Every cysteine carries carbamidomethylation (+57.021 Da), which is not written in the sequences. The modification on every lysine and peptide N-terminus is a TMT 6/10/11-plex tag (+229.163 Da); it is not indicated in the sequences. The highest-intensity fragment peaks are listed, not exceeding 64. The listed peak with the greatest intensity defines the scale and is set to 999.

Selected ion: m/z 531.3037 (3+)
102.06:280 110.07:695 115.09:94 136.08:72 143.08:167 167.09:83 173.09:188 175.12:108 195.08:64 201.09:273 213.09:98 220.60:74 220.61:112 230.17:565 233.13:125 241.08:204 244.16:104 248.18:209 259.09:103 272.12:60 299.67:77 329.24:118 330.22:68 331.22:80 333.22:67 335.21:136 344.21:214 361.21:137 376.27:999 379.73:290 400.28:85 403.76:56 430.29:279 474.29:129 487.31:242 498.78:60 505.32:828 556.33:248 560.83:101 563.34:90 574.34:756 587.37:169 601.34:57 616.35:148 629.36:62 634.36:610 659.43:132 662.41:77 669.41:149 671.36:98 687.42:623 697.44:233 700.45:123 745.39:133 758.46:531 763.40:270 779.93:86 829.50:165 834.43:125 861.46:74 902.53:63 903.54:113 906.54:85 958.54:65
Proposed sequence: VASSIAAEEEK - firm, 99%
Modified residues: only the fixed ones; Molecular formula: C63[13C]8H120N14[15N]2O24; Calculated monoisotopic mass: 1590.8870 Da; Matched intensity: 64%; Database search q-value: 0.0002; Residues the ladder does not order: none
Identified fragments: 376.27 y1 | 505.32 y2 | 574.34 b4 | 687.42 b5 | 634.36 y3 | 230.17 cleaved tag | 758.46 b6 | 102.06 imm(E) | 201.09 internal AE | 763.40 y4 | 556.33 b4-H2O | 487.31 b3 | 241.08 internal EE-H2O | 173.09 internal AE-CO | 143.08 internal AA | 829.50 b7 | 669.41 b5-H2O | 616.35 y3-H2O | 745.39 y4-H2O | 659.43 a5 | 834.43 y5 | 329.24 b1 | 244.16 y2-H2O++ | 259.09 internal EE | 115.09 internal AA-CO | 400.28 b2 | 958.54 b8 | 272.12 internal AAE

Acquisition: Taxon: Oceanidesulfovibrio marinus. The sample: run type: fraction series; strain: CS1; material: cells. The protease used was trypsin. Precursors were fragmented using HCD; instrument: Q Exactive Plus.